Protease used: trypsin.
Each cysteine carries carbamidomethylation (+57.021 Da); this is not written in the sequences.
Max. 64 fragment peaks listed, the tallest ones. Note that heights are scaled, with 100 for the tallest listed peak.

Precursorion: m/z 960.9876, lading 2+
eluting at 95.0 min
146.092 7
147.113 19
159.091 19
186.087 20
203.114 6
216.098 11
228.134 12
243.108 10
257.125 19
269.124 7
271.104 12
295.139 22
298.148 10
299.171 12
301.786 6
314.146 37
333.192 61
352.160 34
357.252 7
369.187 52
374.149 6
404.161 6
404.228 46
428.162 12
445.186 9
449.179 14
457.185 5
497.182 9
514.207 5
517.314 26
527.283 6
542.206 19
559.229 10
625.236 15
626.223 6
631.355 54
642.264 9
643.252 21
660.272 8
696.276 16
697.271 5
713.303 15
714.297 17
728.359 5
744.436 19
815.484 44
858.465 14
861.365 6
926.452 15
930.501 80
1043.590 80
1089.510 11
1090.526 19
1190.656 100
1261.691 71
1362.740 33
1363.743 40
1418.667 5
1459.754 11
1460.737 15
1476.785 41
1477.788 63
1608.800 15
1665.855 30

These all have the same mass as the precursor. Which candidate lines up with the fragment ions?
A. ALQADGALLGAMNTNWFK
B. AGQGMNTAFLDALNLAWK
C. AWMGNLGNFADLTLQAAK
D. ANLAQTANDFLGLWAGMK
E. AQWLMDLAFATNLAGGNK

B - AGQGMNTAFLDALNLAWK. b and y ions with a match: 2 for A, 18 for B, 1 for C, 3 for D and 1 for E.

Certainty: 99%
What each peak is: 1190.656 -> y10 | 1043.590 -> y9 | 930.501 -> y8 | 1261.691 -> y11 | 1477.788 -> y13 M+1 | 333.192 -> y2 | 631.355 -> y5 | 404.228 -> y3 | 815.484 -> y7 | 1476.785 -> y13 | 1363.743 -> y12 M+1 | 314.146 -> b4 | 1362.740 -> y12 | 517.314 -> y4 | 643.252 -> b7-NH3 | 186.087 -> int. GQ | 147.113 -> y1 | 159.091 -> imm W | 257.125 -> b3 | 542.206 -> b6-NH3 | 744.436 -> y6 | 713.303 -> b8-H2O | 428.162 -> b5-NH3 | 228.134 -> int. LN | 299.171 -> int. ALN | 1459.754 -> y13-NH3 | 216.098 -> int. NT | 243.108 -> int. GQG | 559.229 -> b6 | 642.264 -> b7-H2O | 445.186 -> b5 | 660.272 -> b7 | 404.161 -> int. GMNT | 374.149 -> int. GQGM